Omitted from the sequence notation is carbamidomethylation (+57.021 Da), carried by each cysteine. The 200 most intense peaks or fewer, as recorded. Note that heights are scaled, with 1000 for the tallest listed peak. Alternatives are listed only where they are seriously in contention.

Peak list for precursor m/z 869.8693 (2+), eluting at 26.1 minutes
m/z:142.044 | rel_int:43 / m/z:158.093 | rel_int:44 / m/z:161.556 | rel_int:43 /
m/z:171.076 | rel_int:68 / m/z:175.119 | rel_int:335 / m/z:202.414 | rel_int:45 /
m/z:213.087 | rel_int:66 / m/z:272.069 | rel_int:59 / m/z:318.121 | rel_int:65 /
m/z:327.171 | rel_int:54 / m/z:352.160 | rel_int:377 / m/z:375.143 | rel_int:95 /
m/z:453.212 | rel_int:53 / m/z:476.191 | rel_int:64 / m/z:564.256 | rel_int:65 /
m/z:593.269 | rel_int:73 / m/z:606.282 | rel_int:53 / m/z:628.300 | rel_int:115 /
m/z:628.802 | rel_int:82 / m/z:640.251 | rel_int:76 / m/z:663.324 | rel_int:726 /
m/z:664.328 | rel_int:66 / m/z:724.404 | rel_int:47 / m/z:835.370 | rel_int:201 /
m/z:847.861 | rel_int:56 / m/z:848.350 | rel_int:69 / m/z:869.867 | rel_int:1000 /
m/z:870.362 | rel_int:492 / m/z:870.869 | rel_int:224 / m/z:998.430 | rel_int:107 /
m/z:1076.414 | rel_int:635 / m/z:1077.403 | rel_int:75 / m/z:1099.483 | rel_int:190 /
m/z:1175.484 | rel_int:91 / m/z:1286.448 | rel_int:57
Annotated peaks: p++ at 869.867 | y6 at 663.324 | b9 at 1076.414 | p++ isotope at 870.362 | y1 at 175.119 | p++ 2nd isotope at 870.869 | y8 at 835.370 | y10 at 1099.483 | y11++ at 628.300 | y9 at 998.430 | y3-NH3 at 375.143 | b10 at 1175.484 | y11++ isotope at 628.802 | b5 at 640.251 | y6 isotope at 664.328 | int(PD) at 213.087 | y5 at 564.256 | y2-NH3 at 318.121 | y4-NH3 at 476.191 | b2 at 272.069 | y1-NH3 at 158.093
Possible identities:
1. (-17.03)-QCPDRTYGDVATGCR - very high
Bond coverage: 8 of 14 | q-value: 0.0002 | Source protein: Laminin subunit beta-3 (LAMB3, Q13751) | Residues: 518-532 | Organism: Homo sapiens

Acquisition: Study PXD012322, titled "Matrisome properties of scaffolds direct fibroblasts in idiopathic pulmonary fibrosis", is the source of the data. Organism(s): Homo sapiens. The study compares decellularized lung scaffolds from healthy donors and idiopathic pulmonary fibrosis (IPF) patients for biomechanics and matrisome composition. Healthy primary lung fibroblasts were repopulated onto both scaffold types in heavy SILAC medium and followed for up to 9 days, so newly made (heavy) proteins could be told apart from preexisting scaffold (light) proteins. Recorded for this sample: clinical group: healthy. Digestion protease: trypsin. Spectra were acquired by HCD fragmentation; the instrument was Q Exactive.